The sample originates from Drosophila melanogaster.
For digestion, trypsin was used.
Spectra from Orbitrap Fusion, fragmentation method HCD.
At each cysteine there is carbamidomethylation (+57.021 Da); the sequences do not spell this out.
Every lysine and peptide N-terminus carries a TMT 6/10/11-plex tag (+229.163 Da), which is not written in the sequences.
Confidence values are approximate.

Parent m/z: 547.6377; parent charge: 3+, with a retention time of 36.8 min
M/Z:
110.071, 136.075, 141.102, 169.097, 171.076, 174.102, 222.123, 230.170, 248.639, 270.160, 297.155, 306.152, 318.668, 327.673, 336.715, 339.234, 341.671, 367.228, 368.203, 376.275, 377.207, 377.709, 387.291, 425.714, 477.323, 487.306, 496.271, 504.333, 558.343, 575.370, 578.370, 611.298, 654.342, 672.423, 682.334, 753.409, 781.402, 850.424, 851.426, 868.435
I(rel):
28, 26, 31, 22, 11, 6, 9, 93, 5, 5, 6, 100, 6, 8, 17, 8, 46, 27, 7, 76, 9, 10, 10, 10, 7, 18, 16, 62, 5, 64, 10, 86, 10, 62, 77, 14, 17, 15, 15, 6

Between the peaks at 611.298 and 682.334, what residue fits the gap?
The step is 71.036; alanine (A) has residue mass 71.037 and matches it.

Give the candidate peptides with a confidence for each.
HEDAVSTPAQK 99%

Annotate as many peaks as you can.
110.071 imm H
141.102 internal PA-CO
169.097 internal PA
230.170 whole tag
248.639 b2++
297.155 internal PAQ
306.152 b3++
336.715 y4++
339.234 a1
341.671 b4++
367.228 b1
376.275 y1
425.714 b6-H2O++
487.306 y2-NH3
496.271 b2
504.333 y2
558.343 y3-NH3
575.370 y3
611.298 b3
654.342 a4
672.423 y4
682.334 b4
753.409 a5
781.402 b5
850.424 b6-H2O
851.426 b6-H2O isotope
868.435 b6

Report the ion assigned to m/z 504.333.
m/z 504.333 is due to y2, that is, the last 2 residues (QK), charge 1+.

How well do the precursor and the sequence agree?
theoretical_mz=547.6385; error=-1.4 ppm.

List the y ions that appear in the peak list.
y1, y2, y3 and y4.